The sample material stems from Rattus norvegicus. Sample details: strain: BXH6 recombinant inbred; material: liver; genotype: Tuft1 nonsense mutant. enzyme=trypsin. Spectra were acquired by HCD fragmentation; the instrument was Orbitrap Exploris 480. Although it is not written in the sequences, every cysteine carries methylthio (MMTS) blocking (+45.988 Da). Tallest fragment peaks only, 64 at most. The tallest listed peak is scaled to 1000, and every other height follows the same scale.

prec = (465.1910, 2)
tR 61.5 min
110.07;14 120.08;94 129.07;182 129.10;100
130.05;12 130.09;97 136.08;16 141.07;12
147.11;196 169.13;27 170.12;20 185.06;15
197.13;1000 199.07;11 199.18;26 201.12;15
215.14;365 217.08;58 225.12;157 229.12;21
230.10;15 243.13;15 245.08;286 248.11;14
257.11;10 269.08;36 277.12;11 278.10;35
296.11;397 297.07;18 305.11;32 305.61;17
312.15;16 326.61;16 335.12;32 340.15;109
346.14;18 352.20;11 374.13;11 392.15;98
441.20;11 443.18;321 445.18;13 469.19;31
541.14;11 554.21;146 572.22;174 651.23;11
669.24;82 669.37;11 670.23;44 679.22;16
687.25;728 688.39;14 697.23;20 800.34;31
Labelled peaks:
147.11 y1
296.11 y2
443.18 y3
572.22 y4
687.25 y5
800.34 y6
243.13 b2
129.10 y1-H2O
130.09 y1-NH3
554.21 y4-H2O
278.10 y4-NH3^2
669.24 y5-H2O
670.23 y5-NH3
335.12 y5-H2O^2
225.12 b2-H2O
340.15 b3-H2O
469.19 b4-H2O
215.14 a2
201.12 ID-CO internal
217.08 DE-CO internal
229.12 ID internal
245.08 DE internal
269.08 FC-CO internal
277.12 EF internal
297.07 FC internal
374.13 DEF-H2O internal
392.15 DEF internal
541.14 DEFC internal
120.08 imm. F
Match: EIDEFCK (prob. 0.99)
Calculated monoisotopic mass: 928.3670 Da
Error: +0.4 ppm
Explained intensity: 70%
Bonds covered: 6 of 6
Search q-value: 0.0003
Protein match: Sorbitol dehydrogenase (Sord, P27867)
Precursor neutral mass: 928.367 Da
Order not fixed by the main ion series: none